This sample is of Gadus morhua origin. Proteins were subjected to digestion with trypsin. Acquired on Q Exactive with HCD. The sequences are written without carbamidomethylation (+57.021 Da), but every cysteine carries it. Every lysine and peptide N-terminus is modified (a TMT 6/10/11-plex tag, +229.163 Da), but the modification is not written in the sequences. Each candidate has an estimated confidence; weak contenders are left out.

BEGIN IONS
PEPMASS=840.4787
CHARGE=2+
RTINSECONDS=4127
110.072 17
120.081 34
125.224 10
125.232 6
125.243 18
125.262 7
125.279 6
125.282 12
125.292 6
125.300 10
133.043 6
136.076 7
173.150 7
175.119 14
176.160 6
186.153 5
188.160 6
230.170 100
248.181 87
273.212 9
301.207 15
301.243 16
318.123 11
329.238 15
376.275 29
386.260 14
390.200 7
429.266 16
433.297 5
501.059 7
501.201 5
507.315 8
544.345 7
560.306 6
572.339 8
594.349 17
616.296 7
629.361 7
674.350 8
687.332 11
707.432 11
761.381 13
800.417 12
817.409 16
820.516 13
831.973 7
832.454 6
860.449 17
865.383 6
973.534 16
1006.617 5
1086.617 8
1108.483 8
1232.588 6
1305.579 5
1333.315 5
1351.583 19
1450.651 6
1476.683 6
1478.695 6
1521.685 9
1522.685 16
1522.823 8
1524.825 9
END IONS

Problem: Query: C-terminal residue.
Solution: The residue is lysine (K).

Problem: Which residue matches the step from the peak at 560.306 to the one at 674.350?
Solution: With a residue mass of 114.043, asparagine (N) matches the gap of 114.044.

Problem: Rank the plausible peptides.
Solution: {"AQMNSVLLSMK": 0.90}

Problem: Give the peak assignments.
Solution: [(230.170, "whole tag"), (273.212, "a1"), (301.207, "b1"), (376.275, "y1"), (429.266, "b2"), (507.315, "y2"), (560.306, "b3"), (594.349, "y3"), (674.350, "b4"), (707.432, "y4"), (761.381, "b5"), (820.516, "y5"), (831.973, "p-NH3^2+"), (832.454, "a6"), (860.449, "b6"), (973.534, "b7"), (1006.617, "y7"), (1086.617, "b8")]